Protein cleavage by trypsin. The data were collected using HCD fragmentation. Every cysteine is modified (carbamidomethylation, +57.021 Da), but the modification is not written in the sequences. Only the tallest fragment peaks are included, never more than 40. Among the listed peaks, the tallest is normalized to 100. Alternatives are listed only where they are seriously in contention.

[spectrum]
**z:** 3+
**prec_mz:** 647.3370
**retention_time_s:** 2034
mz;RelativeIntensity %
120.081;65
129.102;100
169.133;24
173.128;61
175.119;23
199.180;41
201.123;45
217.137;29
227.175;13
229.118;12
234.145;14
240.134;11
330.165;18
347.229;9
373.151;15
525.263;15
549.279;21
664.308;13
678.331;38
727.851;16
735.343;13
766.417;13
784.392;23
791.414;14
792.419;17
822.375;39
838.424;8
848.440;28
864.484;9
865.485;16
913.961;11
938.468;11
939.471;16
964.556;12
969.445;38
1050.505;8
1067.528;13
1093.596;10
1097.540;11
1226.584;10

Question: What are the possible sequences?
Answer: IMKIDIEKFSADLTCR
Confidence: 99%

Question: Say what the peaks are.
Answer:
ion	m/z
y1 +R	175.119
y4 +LTC	549.279
y5 +D	664.308
y6 +A	735.343
y7 +S	822.375
y8 +F	969.445
y9 +K	1097.540
y10 +E	1226.584
y12 2+ +DI	727.851
y13 2+ +I	784.392
y14 2+ +K	848.440
y15 2+ +M	913.961
a2	217.137
int(DLT)	330.165
immonium F	120.081

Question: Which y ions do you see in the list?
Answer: y1, y4, y5, y6, y7, y8, y9, y10, y12, y13, y14 and y15.

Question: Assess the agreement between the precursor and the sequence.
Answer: By calculation the m/z is 647.3375, which means an error of -0.8 ppm.

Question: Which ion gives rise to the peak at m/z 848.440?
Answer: That's y14 2+ at m/z 848.440, in other words the last 14 residues (KIDIEKFSADLTCR), charge 2+.

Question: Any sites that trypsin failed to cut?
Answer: 2 (after K3 and K8).